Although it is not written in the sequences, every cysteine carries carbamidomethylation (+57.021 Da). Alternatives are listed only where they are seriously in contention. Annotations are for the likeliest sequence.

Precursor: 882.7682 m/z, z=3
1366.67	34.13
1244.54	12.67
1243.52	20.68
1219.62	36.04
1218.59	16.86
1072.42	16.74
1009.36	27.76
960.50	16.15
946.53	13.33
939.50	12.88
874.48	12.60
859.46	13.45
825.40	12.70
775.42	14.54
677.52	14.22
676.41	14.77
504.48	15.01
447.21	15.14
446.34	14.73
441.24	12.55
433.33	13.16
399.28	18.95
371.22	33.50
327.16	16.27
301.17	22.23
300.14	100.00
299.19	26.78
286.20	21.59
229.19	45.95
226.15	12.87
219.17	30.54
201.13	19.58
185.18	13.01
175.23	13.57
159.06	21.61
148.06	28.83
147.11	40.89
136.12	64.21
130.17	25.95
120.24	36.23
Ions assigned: 120.24 = imm(F); 136.12 = imm(Y); 148.06 = y1; 201.13 = y2-H2O; 219.17 = y2; 299.19 = a2; 327.16 = b2; 441.24 = b3; 859.46 = b7; 1072.42 = b10; 1219.62 = b11; 1243.52 = y11; 1244.54 = y11 isotope
Hits:
* YYNPAIHAAAFALPQYLHDALSAQ(deam) - 85%
* something unlisted - 15%
Formula: C124H176N30O35; Calculated monoisotopic mass: 2645.2914 Da; Backbone bonds with an ion: 8 of 23; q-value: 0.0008; Observed mass: 2645.283 Da; Residues whose order the peaks leave open: P4-H7, A12-L13, P14-S22

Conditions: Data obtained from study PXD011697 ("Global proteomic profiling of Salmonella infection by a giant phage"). The sample: organism: Salmonella enterica serovar Typhimurium; material: cells; medium: M9CA medium with glucose. Digestion of the proteins employed trypsin. Source instrument: Orbitrap Fusion Lumos. MS2 resolution: low (0.5 m/z tolerance).